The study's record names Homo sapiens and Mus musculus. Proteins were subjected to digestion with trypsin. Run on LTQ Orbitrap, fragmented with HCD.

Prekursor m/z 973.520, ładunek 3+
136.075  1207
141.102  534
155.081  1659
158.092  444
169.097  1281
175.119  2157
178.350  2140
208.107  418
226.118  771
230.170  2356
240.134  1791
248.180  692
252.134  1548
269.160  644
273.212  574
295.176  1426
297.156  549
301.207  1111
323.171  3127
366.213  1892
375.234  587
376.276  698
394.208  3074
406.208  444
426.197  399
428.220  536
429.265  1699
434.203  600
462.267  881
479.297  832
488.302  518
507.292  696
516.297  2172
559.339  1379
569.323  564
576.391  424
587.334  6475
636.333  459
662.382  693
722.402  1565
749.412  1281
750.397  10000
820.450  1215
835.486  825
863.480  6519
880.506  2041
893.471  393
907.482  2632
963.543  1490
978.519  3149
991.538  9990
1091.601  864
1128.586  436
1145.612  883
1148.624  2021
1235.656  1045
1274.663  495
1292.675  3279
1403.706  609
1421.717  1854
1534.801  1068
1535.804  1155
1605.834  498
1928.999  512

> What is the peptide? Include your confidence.
(tmt)-AQSAYLQPGPAALEGSGLASASSLSSLR, 99%

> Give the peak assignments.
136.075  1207 immonium Y
141.102  534 int(PA-CO)
155.081  1659 int(PG)
158.092  444 y1-NH3
169.097  1281 int(PA)
175.119  2157 y1
178.350  2140 ?
208.107  418 ?
226.118  771 int(QP)
230.170  2356 whole tag
240.134  1791 int(PAA)
248.180  692 ?
252.134  1548 int(PGP)
269.160  644 ?
273.212  574 a1
295.176  1426 ?
297.156  549 int(GPAA)
301.207  1111 b1
323.171  3127 int(PGPA)
366.213  1892 ?
375.234  587 y3
376.276  698 ?
394.208  3074 int(PGPAA)
406.208  444 ?
426.197  399 ?
428.220  536 ?
429.265  1699 b2
434.203  600 ?
462.267  881 y4
479.297  832 ?
488.302  518 a3
507.292  696 int(PGPAAL)
516.297  2172 b3
559.339  1379 a4
569.323  564 b4-H2O
576.391  424 ?
587.334  6475 b4
636.333  459 ?
662.382  693 y6
722.402  1565 a5
749.412  1281 y7
750.397  10000 b5
820.450  1215 y8
835.486  825 a6
863.480  6519 b6
880.506  2041 ?
893.471  393 ?
907.482  2632 y9
963.543  1490 a7
978.519  3149 y10
991.538  9990 b7
1091.601  864 y11
1128.586  436 b9-NH3
1145.612  883 b9
1148.624  2021 y12
1235.656  1045 y13
1274.663  495 y14-H2O
1292.675  3279 y14
1403.706  609 y15-H2O
1421.717  1854 y15
1534.801  1068 y16
1535.804  1155 y16 13C
1605.834  498 y17
1928.999  512 ?